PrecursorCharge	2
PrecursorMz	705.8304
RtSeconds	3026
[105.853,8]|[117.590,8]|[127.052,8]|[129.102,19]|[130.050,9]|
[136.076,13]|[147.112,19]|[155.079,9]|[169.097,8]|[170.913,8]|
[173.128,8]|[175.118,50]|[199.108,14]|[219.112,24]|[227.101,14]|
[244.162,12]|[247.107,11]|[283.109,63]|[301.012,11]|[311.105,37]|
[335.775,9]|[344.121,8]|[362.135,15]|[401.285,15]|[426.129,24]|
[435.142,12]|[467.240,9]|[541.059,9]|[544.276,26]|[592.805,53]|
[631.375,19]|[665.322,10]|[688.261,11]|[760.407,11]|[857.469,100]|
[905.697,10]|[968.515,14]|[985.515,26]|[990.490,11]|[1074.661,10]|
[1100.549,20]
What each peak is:
175.12: y1 +R
401.29: y3 +LL
631.38: y5 +TE
857.47: y7 +PE
1100.55: y9 +DQ
311.11: b2 +M(ox)Y
426.13: b3 +D
247.11: b2-CH4SO
362.14: b3-CH4SO
283.11: a2
199.11: internal PE-CO
227.10: internal PE
136.08: Y immonium
Sequence: M(ox)YDQPETELLR - 0.99
Modified residues: oxidation on M1
Elemental formula: C60H95N15O22S
Monoisotopic mass: 1409.6497 Da
Intensity explained: 51%
Backbone bonds with an ion: 6 of 10
Protein match: 4-alpha-glucanotransferase (malQ, A0A0K2G9G5)
Position in protein: 1-11
Protein's organism: Nitrospira moscoviensis
Measured neutral mass: 1409.646 Da
Stretches of unproven order: M1-Y2, P5-E6, T7-E8

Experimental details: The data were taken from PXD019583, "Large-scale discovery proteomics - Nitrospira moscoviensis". Sample origin: Nitrospira moscoviensis. Sample conditions: run type: fraction series; strain: M-1; genome: NZ_CP011801.1; material: cells; medium: NOB mineral salts medium with nitrite; setting: membrane bioreactor, steady state; extract: soluble protein fraction, high pH reversed-phase fractionated; fraction: high pH fraction 2. Protease: trypsin. The instrument used was Q Exactive.